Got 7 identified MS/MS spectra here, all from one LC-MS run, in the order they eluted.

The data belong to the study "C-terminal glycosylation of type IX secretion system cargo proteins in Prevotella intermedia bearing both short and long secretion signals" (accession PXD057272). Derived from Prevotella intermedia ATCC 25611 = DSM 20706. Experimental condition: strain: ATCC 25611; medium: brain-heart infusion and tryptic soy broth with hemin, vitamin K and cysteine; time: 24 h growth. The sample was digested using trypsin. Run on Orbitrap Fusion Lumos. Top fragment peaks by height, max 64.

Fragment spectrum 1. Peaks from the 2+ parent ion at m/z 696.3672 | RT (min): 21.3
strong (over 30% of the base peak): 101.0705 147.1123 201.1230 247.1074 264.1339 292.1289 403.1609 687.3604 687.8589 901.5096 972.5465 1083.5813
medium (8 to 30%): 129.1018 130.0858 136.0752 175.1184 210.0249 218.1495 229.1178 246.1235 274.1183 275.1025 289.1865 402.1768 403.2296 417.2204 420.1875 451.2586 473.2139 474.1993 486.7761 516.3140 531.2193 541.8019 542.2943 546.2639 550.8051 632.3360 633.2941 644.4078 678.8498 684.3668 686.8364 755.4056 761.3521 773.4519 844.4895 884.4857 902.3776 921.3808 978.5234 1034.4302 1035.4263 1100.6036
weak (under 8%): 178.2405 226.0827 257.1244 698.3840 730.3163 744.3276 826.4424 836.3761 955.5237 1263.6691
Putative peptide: QYQAGAEKLNAAK (confident, 99%)
Calculated mass: 1390.7205 Da
Stretches of unproven order: none
Fragment matches: 101.0705 a1, 129.1018 y1-H2O, 130.0858 y1-NH3, 136.0752 imm. Y, 147.1123 y1, 201.1230 y2-NH3, 218.1495 y2, 257.1244 QAG internal, 264.1339 a2, 274.1183 b2-H2O, 275.1025 b2-NH3, 289.1865 y3, 292.1289 b2, 402.1768 b3-H2O, 403.1609 b3-NH3, 403.2296 y4, 420.1875 b3, 451.2586 y9++, 473.2139 b4-H2O, 474.1993 b4-NH3, 486.7761 y10++, 516.3140 y5, 531.2193 b5-NH3, 541.8019 y11-H2O++, 542.2943 y11-NH3++, 550.8051 y11++, 632.3360 y12++, 644.4078 y6, 687.3604 prec-H2O++, 687.8589 prec-NH3++, 730.3163 b7-H2O, 773.4519 y7, 844.4895 y8, 884.4857 y9-NH3, 901.5096 y9, 955.5237 y10-NH3, 972.5465 y10, 1083.5813 y11-NH3, 1100.6036 y11, 1263.6691 y12

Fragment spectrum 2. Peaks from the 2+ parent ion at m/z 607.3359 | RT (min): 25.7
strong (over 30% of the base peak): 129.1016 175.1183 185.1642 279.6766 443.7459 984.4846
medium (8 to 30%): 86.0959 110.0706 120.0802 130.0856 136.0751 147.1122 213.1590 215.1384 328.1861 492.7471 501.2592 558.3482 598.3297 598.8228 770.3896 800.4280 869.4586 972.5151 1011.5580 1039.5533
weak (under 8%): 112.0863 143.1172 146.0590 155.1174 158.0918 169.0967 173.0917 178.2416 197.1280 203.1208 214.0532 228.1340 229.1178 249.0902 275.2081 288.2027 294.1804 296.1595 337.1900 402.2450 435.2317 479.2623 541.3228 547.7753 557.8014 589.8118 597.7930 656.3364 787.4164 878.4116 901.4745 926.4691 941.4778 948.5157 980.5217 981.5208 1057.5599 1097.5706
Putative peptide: VLDVNDRNLR (confident, 99%)
Calculated mass: 1212.6575 Da
From protein: Formate--tetrahydrofolate ligase (fhs, A0A2D3NBK1)
Location: 165-174
Stretches of unproven order: none
Fragment matches: 86.0959 imm. L/I, 112.0863 imm. R-NH3, 158.0918 y1-NH3, 175.1183 y1, 185.1642 a2, 213.1590 b2, 228.1340 NL internal, 229.1178 LD internal, 288.2027 y2, 328.1861 b3, 337.1900 y5++, 402.2450 y3, 435.2317 y7-NH3++, 443.7459 y7++, 492.7471 y8-NH3++, 501.2592 y8++, 541.3228 y4-NH3, 557.8014 y9++, 558.3482 y4, 598.3297 prec-H2O++, 598.8228 prec-NH3++, 770.3896 y6-NH3, 787.4164 y6, 869.4586 y7-NH3, 926.4691 b8, 984.4846 y8-NH3, 1011.5580 a9, 1039.5533 b9, 1097.5706 y9-NH3

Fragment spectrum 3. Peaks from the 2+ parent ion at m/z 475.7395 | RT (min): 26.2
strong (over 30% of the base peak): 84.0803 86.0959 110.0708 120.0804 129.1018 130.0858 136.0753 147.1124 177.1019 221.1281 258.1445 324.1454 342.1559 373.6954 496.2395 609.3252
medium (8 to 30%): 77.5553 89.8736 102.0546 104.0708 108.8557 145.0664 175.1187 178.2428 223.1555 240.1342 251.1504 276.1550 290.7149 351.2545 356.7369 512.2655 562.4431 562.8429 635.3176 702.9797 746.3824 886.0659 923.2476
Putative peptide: GFHLGYEK (confident, 99%)
Calculated mass: 949.4658 Da
Stretches of unproven order: G1-F2
Fragment matches: 84.0803 imm. K-NH3, 86.0959 imm. L/I, 102.0546 imm. E, 110.0708 imm. H, 120.0804 imm. F, 129.1018 y1-H2O, 130.0858 y1-NH3, 136.0753 imm. Y, 147.1124 y1, 177.1019 a2, 223.1555 HL-CO internal, 251.1504 HL internal, 258.1445 y2-H2O, 276.1550 y2, 324.1454 b3-H2O, 342.1559 b3, 373.6954 y6++, 496.2395 y4, 512.2655 b5, 609.3252 y5, 746.3824 y6

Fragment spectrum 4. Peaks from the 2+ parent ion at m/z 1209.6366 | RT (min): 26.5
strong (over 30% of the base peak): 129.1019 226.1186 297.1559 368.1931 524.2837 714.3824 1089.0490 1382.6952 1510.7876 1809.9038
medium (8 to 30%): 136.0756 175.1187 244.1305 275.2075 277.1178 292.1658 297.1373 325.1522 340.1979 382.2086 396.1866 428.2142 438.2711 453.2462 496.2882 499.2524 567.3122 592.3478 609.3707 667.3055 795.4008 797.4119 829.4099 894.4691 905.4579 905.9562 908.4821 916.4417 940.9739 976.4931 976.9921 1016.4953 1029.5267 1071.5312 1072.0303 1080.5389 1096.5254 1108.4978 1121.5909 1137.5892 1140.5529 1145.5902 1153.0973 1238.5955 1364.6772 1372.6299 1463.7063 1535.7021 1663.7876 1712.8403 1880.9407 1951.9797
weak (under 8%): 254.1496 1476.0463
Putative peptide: IKPQAAPSDKPQQLSDFEYKK (confident, 99%)
Calculated mass: 2417.2591 Da
Stretches of unproven order: P3-Q4, S8-D9, P11-Q13
Fragment matches: 129.1019 y1-H2O, 136.0756 imm. Y, 226.1186 PQ internal, 244.1305 DK internal, 275.2075 y2, 277.1178 FE internal, 292.1658 YK internal, 297.1559 PQA internal, 368.1931 PQAA internal, 428.2142 PSDK internal, 438.2711 y3, 567.3122 y4, 592.3478 b6-NH3, 609.3707 b6, 714.3824 y5, 829.4099 y6, 905.4579 y15++, 905.9562 y15++ M+1, 908.4821 b9, 916.4417 y7, 940.9739 y16++, 976.4931 y17++, 976.9921 y17++ M+1, 1029.5267 y8, 1080.5389 y19-NH3++, 1089.0490 y19++, 1140.5529 y9-NH3, 1153.0973 y20++, 1364.6772 y11-H2O, 1382.6952 y11, 1510.7876 y12, 1712.8403 y14, 1809.9038 y15, 1880.9407 y16, 1951.9797 y17

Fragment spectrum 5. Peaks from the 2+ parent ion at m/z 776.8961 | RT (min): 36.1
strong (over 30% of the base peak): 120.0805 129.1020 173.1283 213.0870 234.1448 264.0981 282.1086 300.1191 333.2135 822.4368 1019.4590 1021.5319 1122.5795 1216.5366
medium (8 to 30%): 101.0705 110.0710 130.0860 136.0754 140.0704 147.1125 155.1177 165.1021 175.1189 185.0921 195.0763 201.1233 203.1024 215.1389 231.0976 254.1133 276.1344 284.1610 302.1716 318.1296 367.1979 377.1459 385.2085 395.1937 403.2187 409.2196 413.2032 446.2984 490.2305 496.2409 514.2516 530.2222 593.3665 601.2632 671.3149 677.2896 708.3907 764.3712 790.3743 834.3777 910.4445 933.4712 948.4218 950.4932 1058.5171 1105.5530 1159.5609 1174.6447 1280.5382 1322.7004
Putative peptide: ETSITAQNDFIVSK (confident, 99%)
Calculated mass: 1551.7781 Da
Stretches of unproven order: E1-T2
Fragment matches: 101.0705 imm. Q, 120.0805 imm. F, 129.1020 y1-H2O, 130.0860 y1-NH3, 147.1125 y1, 173.1283 SI-CO internal, 201.1233 SI internal, 203.1024 a2, 213.0870 b2-H2O, 215.1389 IT internal, 231.0976 b2, 234.1448 y2, 284.1610 TSI-H2O internal, 300.1191 b3-H2O, 302.1716 TSI internal, 318.1296 b3, 333.2135 y3, 377.1459 NDF internal, 403.2187 TSIT internal, 413.2032 b4-H2O, 446.2984 y4, 490.2305 NDFI internal, 514.2516 b5-H2O, 593.3665 y5, 708.3907 y6, 822.4368 y7, 933.4712 y8-NH3, 950.4932 y8, 1021.5319 y9, 1105.5530 y10-NH3, 1122.5795 y10, 1322.7004 y12

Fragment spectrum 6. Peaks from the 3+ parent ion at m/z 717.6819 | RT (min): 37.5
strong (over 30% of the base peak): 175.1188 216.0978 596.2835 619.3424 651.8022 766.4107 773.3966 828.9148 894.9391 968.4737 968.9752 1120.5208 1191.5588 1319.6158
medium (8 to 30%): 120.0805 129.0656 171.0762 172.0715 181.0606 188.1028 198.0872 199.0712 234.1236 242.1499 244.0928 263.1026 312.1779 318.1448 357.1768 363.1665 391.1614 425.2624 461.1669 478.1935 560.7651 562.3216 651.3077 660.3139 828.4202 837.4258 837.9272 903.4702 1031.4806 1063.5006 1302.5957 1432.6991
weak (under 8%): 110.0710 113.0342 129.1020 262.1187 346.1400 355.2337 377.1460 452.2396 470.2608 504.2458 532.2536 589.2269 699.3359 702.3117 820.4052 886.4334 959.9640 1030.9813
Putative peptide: TNFDQLLQAGC[Carbamidomethyl]HFGHLHR (confident, 99%)
Calculated mass: 2150.0228 Da
From protein: Small ribosomal subunit protein uS2 (rpsB, A0A2G9IGJ8)
Location: 4-21
Stretches of unproven order: T1-N2
Fragment matches: 110.0710 imm. H, 120.0805 imm. F, 129.0656 AG internal, 175.1188 y1, 188.1028 a2, 198.0872 b2-H2O, 199.0712 b2-NH3, 216.0978 b2, 234.1236 NF-CO internal, 242.1499 QL internal, 244.0928 DQ internal, 262.1187 NF internal, 263.1026 FD internal, 312.1779 y2, 346.1400 b3-NH3, 355.2337 QLL internal, 357.1768 DQL internal, 363.1665 b3, 377.1460 NFD internal, 391.1614 FDQ internal, 425.2624 y3, 452.2396 y7++, 461.1669 b4-NH3, 470.2608 DQLL internal, 478.1935 b4, 504.2458 FDQL internal, 532.2536 y8++, 560.7651 y9++, 562.3216 y4, 589.2269 b5-NH3, 596.2835 y10++, 619.3424 y5, 651.8022 y11-NH3++, 660.3139 y11++, 702.3117 b6-NH3, 766.4107 y6, 773.3966 y13++, 828.9148 y14-NH3++, 837.4258 y14++, 837.9272 y14++ M+1, 894.9391 y15++, 903.4702 y7, 959.9640 y16-NH3++, 968.4737 y16++, 968.9752 y16++ M+1, 1063.5006 y8, 1120.5208 y9, 1191.5588 y10, 1302.5957 y11-NH3, 1319.6158 y11, 1432.6991 y12

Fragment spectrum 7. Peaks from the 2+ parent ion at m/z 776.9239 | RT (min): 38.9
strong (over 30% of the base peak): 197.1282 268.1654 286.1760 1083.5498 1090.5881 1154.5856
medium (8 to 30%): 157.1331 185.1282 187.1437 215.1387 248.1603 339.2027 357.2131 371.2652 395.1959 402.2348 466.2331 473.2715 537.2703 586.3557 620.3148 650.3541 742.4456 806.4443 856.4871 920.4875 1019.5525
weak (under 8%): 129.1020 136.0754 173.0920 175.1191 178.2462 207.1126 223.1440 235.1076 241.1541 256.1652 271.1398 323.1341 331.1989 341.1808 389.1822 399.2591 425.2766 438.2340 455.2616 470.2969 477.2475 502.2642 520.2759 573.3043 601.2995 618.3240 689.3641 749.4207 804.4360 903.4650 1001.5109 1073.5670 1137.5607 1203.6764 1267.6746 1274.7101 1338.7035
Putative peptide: ITAIAYNGVLAAM[Oxidation]TK (confident, 99%)
Calculated mass: 1551.8331 Da
Stretches of unproven order: I1-T2, T14-K15
Fragment matches: 129.1020 y1-H2O, 136.0754 imm. Y, 157.1331 AI-CO internal, 173.0920 TA internal, 185.1282 AI internal, 187.1437 a2, 197.1282 b2-H2O, 207.1126 AY-CO internal, 215.1387 b2, 235.1076 AY internal, 248.1603 y2, 256.1652 AIA internal, 268.1654 b3-H2O, 271.1398 NGV internal, 286.1760 b3, 331.1989 y3-CH4SO, 357.2131 TAIA internal, 371.2652 a4, 395.1959 y3, 399.2591 b4, 402.2348 y4-CH4SO, 466.2331 y4, 470.2969 b5, 473.2715 y5-CH4SO, 537.2703 y5, 586.3557 y6-CH4SO, 650.3541 y6, 742.4456 y8-CH4SO, 749.4207 y7, 806.4443 y8, 856.4871 y9-CH4SO, 903.4650 y9-NH3, 920.4875 y9, 1019.5525 y10-CH4SO, 1083.5498 y10, 1090.5881 y11-CH4SO, 1137.5607 y11-NH3, 1154.5856 y11, 1203.6764 y12-CH4SO, 1267.6746 y12, 1274.7101 y13-CH4SO, 1338.7035 y13